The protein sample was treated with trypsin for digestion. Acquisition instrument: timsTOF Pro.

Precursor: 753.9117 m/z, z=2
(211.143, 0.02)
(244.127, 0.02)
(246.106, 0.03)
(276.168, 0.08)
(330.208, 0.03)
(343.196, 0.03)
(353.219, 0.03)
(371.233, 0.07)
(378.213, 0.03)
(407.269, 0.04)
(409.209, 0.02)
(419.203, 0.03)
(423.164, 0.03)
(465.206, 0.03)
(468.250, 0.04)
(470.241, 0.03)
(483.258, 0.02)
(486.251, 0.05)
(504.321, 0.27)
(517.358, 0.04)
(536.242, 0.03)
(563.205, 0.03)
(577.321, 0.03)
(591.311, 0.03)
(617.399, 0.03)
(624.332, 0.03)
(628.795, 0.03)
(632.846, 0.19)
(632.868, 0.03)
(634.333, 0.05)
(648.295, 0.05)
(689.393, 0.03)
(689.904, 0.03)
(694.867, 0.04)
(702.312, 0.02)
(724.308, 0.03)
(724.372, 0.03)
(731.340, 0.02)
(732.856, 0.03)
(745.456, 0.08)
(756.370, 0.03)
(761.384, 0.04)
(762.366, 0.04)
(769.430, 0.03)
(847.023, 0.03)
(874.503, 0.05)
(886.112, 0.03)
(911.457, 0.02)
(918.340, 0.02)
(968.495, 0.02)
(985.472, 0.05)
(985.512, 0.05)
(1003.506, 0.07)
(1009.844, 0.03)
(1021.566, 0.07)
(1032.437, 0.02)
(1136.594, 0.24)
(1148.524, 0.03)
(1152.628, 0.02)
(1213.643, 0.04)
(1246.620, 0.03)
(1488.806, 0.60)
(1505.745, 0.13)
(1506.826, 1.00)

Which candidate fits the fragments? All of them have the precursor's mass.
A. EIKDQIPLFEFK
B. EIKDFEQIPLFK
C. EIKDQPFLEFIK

The answer is B. Matched b and y ions per candidate: 7 for A, 14 for B and 7 for C.

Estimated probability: 99%
Matched peaks: y4 at 504.32; y9 at 1136.59; y10++ at 632.85; y2-H2O at 276.17; y6 at 745.46; b8 at 1003.51; y8 at 1021.57; b3 at 371.23; y7 at 874.50; b4 at 486.25; b8-H2O at 985.51; b4-H2O at 468.25; b6 at 762.37; b10 at 1213.64; y3 at 407.27; y11++ at 689.39; y10-NH3++ at 624.33; b3-H2O at 353.22; y5 at 617.40